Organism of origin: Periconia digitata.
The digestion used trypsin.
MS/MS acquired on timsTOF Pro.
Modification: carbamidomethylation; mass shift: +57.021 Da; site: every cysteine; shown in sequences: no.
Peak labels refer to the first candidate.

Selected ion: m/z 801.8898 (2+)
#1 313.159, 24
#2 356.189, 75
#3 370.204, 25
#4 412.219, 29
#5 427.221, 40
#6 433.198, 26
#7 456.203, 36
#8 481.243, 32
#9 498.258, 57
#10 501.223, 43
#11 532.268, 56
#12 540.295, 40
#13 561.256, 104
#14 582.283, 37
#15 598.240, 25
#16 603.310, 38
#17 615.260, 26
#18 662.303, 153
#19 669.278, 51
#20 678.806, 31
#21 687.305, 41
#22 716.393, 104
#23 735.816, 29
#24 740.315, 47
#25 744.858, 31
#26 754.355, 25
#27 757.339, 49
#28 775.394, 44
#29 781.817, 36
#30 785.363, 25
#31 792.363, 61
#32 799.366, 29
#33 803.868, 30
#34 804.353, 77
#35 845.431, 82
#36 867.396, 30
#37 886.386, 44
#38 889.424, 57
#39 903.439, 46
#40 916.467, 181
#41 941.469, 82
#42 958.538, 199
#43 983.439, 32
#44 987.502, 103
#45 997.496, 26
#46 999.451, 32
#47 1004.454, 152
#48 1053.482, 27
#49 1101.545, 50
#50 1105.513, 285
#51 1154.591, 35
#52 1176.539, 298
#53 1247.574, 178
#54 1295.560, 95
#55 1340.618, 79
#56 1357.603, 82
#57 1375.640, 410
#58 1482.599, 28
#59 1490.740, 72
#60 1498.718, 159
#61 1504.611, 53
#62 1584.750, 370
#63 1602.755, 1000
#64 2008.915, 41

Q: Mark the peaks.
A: y3 +EER at 433.198, y5 +GA at 561.256, y6 +T at 662.303, y7 +L at 775.394, y8 +N at 889.424, y9 +D at 1004.454, y10 +T at 1105.513, y11 +A at 1176.539, y12 +A at 1247.574, y13 +Q at 1375.640, y14++ +L at 744.858, b3 +NLQ at 356.189, b4 +A at 427.221, b5 +A at 498.258, b9 at 941.469, y13-H2O at 1357.603, b5-NH3 at 481.243, b6-NH3 at 582.283, prec at 1602.755

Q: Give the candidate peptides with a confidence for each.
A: NLQAATDNLTGAEER (high)